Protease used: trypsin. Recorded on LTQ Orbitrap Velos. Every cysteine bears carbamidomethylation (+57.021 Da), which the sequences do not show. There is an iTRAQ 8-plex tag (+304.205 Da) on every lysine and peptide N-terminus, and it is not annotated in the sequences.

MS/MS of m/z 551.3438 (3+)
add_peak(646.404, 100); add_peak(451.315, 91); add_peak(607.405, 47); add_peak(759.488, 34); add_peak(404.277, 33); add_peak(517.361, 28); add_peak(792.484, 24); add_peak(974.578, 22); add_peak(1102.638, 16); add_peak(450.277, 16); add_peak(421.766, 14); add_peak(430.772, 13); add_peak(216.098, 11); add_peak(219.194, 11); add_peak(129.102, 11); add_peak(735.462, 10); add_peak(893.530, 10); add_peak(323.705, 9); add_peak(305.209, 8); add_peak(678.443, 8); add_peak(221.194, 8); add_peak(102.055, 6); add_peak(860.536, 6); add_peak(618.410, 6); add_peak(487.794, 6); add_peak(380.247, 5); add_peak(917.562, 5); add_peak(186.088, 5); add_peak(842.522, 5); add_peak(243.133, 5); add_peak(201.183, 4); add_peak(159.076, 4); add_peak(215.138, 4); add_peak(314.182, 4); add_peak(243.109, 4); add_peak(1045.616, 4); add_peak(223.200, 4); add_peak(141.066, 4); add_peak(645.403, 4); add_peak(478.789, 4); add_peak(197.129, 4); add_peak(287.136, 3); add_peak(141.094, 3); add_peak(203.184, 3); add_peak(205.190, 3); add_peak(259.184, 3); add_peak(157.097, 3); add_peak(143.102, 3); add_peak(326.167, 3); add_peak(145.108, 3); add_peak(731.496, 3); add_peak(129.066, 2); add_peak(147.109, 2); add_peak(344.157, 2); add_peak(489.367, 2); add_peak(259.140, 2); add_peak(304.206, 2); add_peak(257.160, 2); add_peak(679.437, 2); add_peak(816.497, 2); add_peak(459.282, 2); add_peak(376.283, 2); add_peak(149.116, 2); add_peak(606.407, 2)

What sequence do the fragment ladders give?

With a charge of 3+, the precursor at m/z 551.3438 amounts to 1651.010 Da as a neutral molecule.

Here is the y series, read from the C-terminus and starting from water plus a proton (19.018):
y1 451.315: +432.297 = K(+304.21)
y ion 607.405: +156.090 = a gap (could be R, or G + V, in either order)
y ion 678.443: +71.038 = A
y ion 735.462: +57.019 = G
y ion 792.484: +57.022 = G
y ion 893.530: +101.046 = T
What is left from the last y ion to MH+: 758.49 = an unassigned stretch

From a start of one proton (1.007), the b ions read from the N-terminal end:
b1 404.277: +403.270 = V with the terminal +304.21
b2 517.361: +113.084 = L/I
b3 646.404: +129.043 = E
b4 759.488: +113.084 = L/I
b5 860.536: +101.048 = T
b6 917.562: +57.026 = G
b7 974.578: +57.016 = G
b8 1045.616: +71.038 = A
b9 1102.638: +57.022 = G
Spacing between the final b ion and MH+ minus water: 531.37 = a gap (could be K(+304.21) + V, in either order)

From b 1102.638, y 451.315 and the neutral mass: 99.07 = V

Matched peptide: VLEITGGAGVK. Calculated mass: 1651.013 Da. The masses do not tell L from I, so that choice is not read from the ladders.

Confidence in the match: 0.99
Fragment annotation: 102.055 (immonium E), 129.066 (int(GA)), 129.102 (int(GV-CO)), 141.066 (int(TG-H2O)), 157.097 (int(GV)), 159.076 (int(TG)), 186.088 (int(GGA)), 197.129 (int(IT-H2O)), 215.138 (int(IT)), 216.098 (int(TGG)), 243.109 (int(GGAG)), 243.133 (int(LE)), 287.136 (int(TGGA)), 304.206 (y3++), 305.209 (tag ion), 376.283 (a1+), 404.277 (b1+), 451.315 (y1+), 489.367 (a2+), 517.361 (b2+), 607.405 (y3+), 618.410 (a3+), 646.404 (b3+), 678.443 (y4+), 731.496 (a4+), 735.462 (y5+), 759.488 (b4+), 792.484 (y6+), 842.522 (b5-H2O+), 860.536 (b5+), 893.530 (y7+), 917.562 (b6+), 974.578 (b7+), 1045.616 (b8+), 1102.638 (b9+)